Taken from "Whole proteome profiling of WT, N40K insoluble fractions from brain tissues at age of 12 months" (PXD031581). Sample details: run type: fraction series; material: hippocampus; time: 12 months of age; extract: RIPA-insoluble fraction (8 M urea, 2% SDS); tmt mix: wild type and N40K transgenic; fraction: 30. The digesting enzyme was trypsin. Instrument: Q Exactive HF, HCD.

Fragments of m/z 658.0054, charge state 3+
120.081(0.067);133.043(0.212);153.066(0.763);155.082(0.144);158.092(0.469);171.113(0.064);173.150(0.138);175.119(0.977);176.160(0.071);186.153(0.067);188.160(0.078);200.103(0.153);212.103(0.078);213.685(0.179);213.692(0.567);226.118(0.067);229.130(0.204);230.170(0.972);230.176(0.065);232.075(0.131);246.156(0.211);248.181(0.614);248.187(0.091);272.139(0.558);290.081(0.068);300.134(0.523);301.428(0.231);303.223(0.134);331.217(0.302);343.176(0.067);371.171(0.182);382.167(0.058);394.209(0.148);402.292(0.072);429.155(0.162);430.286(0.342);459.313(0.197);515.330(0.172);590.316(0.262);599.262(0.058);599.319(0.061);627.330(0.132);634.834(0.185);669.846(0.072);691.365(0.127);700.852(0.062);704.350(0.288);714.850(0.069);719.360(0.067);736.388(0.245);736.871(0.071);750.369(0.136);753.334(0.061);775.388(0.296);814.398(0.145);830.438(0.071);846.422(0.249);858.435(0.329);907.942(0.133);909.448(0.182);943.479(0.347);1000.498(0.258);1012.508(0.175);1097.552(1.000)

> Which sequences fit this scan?
[TMT6plex]-TVC[Carbamidomethyl]ERPGPAAC[Carbamidomethyl]AQVAR - 99%

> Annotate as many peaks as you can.
175.119 is y1 | 246.156 is y2 | 704.350 is y6 | 775.388 is y7 | 846.422 is y8 | 943.479 is y9 | 1000.498 is y10 | 1097.552 is y11 | 627.330 is y12^2 | 331.217 is b1 | 430.286 is b2 | 590.316 is b3 | 719.360 is b4 | 599.319 is b9^2 | 634.834 is b10^2 | 714.850 is b11^2 | 750.369 is b12^2 | 814.398 is b13^2 | 158.092 is y1-NH3 | 229.130 is y2-NH3 | 858.435 is b5-NH3 | 1012.508 is b7-NH3 | 303.223 is a1 | 402.292 is a2 | 691.365 is a4 | 155.082 is int(PG) | 171.113 is int(VA) | 200.103 is int(AQ) | 226.118 is int(GPA) | 232.075 is int(AC[Carbamidomethyl]) | 290.081 is int(C[Carbamidomethyl]E) | 394.209 is int(PGPAA) | 599.262 is int(PAAC[Carbamidomethyl]AQ) | 133.043 is imm C(cam) | 230.170 is intact tag

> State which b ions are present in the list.
b1, b2, b3, b4, b9, b10, b11, b12 and b13.

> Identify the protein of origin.
ubiquitinyl hydrolase 1 (Usp35, M0QWN7), residues 131 to 146.

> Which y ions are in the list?
y1, y2, y6, y7, y8, y9, y10, y11 and y12.